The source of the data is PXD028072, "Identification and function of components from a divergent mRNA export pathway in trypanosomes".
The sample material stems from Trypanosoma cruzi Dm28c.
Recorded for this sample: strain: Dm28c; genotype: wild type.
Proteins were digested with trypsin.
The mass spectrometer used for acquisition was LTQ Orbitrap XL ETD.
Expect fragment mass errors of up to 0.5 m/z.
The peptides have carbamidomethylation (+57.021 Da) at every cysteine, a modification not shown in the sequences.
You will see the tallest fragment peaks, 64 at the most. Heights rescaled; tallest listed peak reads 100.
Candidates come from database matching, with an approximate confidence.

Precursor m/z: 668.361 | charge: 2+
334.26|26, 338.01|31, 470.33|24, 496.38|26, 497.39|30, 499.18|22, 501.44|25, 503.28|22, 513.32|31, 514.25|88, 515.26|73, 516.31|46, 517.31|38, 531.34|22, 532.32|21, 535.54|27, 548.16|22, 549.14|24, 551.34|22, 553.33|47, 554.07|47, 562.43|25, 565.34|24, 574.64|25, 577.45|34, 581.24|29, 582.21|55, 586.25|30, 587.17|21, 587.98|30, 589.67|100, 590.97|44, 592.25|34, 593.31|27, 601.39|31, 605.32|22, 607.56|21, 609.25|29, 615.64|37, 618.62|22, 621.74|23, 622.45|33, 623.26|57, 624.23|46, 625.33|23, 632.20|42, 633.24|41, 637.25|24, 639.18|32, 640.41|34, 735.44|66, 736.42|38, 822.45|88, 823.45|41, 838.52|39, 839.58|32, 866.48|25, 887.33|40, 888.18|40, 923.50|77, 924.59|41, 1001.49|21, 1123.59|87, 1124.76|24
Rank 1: VLSLTSPEFTNK
Estimated probability: 0.90
Other candidates: none
Mods: none
Formula: C60H98N14O20
Monoisotopic mass: 1334.7082 Da
Matched intensity: 27%
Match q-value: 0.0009
Protein's organism: Trypanosoma cruzi
Precursor neutral mass: 1334.707 Da
Order not fixed by the main ion series: V1-L2, S3-L4, P7-K12
Peaks accounted for: y(6)+ 735.44, y(7)+ 822.45, y(8)+ 923.50, y(10)+ 1123.59, y(10)++ 562.43, b(5)+ 514.25, b(6)+ 601.39, b(5)-H2O+ 496.38, y(6)+ isotope 736.42, y(7)+ isotope 823.45, y(8)+ isotope 924.59, y(10)+ isotope 1124.76